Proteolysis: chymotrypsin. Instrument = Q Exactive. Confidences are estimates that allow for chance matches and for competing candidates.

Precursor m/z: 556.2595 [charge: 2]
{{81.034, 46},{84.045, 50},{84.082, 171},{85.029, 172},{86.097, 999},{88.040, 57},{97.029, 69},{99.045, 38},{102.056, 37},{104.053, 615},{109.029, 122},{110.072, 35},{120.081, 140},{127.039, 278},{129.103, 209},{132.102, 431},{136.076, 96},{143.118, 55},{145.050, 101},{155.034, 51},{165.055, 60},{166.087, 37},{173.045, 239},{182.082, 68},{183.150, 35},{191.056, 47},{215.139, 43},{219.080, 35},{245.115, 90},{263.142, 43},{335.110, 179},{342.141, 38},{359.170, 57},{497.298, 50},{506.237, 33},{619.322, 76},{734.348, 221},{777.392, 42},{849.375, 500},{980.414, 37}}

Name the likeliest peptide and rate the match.
1. DSRFLDDML (confidence 0.99)

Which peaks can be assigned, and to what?
132.10 is y1+; 263.14 is y2+; 359.17 is b3+; 506.24 is b4+; 619.32 is b5+; 734.35 is b6+; 849.38 is b7+; 980.41 is b8+; 342.14 is b3-NH3+; 88.04 is a1+; 86.10 is immonium L/I; 104.05 is immonium M; 120.08 is immonium F

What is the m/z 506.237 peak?
At m/z 506.237 the ion is b4+, which denotes the first 4 residues (DSRF), charge 1+.